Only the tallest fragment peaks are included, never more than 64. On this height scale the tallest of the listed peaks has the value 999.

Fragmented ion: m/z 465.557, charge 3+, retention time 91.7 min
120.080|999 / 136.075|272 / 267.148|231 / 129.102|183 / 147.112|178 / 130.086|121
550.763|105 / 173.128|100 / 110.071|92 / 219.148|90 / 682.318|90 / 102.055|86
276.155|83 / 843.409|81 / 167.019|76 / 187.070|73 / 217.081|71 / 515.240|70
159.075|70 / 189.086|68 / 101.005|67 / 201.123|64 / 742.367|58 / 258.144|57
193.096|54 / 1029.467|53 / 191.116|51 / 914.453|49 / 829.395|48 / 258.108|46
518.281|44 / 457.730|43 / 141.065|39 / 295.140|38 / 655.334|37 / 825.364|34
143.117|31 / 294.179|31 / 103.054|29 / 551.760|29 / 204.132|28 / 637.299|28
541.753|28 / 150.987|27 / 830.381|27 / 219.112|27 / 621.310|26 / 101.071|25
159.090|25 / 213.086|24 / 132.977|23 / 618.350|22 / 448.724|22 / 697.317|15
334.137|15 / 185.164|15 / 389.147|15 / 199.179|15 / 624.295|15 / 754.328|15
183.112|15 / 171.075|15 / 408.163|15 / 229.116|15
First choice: FFADATSHLEEK (0.99)
Modified residues: none; Molecular formula: C63H91N15O21; Intensity explained: 67%; Bonds covered: 10 of 11
Peak identities: [(102.06, "imm E"), (110.07, "imm H"), (120.08, "imm F"), (129.10, "y1-H2O"), (130.09, "y1-NH3"), (147.11, "y1"), (159.08, "int(AD-CO)"), (171.08, "int(TS-H2O)"), (187.07, "int(AD)"), (189.09, "int(TS)"), (191.12, "int(FA-CO)"), (219.11, "int(FA)"), (258.11, "int(ADA)"), (258.14, "y2-H2O"), (267.15, "a2"), (276.16, "y2"), (295.14, "b2"), (334.14, "int(FAD)"), (448.72, "y8-H2O²⁺"), (457.73, "y8²⁺"), (515.24, "y9²⁺"), (518.28, "y4"), (541.75, "y10-H2O²⁺"), (550.76, "y10²⁺"), (624.30, "y11²⁺"), (655.33, "y5"), (742.37, "y6"), (843.41, "y7"), (914.45, "y8"), (1029.47, "y9")]

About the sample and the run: The sample comes from Homo sapiens. Conditions of this sample: material: colorectal tissue, microdissected cells (FFPE); clinical group: adenoma. Fragmentation technique: HCD.